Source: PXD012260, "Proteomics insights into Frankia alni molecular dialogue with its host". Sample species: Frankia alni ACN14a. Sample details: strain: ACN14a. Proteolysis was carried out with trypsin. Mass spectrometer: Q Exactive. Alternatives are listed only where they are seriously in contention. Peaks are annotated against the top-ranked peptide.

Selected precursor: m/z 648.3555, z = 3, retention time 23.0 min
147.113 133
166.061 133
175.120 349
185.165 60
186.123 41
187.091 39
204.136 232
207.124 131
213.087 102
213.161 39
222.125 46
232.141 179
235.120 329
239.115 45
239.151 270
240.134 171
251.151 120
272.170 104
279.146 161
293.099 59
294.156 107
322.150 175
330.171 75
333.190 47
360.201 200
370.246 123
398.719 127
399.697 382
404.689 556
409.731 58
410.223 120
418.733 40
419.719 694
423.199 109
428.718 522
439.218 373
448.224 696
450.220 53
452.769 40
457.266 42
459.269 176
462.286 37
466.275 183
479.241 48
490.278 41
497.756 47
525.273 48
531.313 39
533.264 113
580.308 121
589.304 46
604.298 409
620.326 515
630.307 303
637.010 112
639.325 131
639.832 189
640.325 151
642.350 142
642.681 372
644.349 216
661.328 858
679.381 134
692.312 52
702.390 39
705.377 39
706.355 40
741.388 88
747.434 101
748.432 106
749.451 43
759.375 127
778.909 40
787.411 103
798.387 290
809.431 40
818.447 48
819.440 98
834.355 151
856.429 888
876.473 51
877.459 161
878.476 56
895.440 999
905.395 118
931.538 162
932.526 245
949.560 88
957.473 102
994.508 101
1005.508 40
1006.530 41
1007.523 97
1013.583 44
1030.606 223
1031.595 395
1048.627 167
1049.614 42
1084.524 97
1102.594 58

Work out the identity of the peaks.
147.113 → y1
185.165 → int LV-CO
186.123 → y2-H2O
204.136 → y2
207.124 → int PH-CO
213.161 → int LV
235.120 → int PH
239.115 → int HT
239.151 → b2-H2O
240.134 → b2-NH3
251.151 → int LH
370.246 → b3
399.697 → y10^2+
409.731 → b7-H2O^2+
410.223 → b7-NH3^2+
418.733 → b7^2+
439.218 → y11-H2O^2+
448.224 → y11^2+
466.275 → b8-H2O^2+
490.278 → b4-NH3
497.756 → y12^2+
525.273 → y17^3+
533.264 → y7
642.350 → parent-H2O^3+
642.681 → parent-NH3^3+
661.328 → y9
705.377 → b6-H2O
706.355 → b6-NH3
787.411 → y17^2+
798.387 → y10
818.447 → b7-H2O
819.440 → b7-NH3
895.440 → y11
931.538 → b8-H2O
932.526 → b8-NH3
994.508 → y12
1030.606 → b9-H2O
1031.595 → b9-NH3
1048.627 → b9

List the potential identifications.
QKLHTDLLVPHGAGGSGAGK
Assignment confidence: confident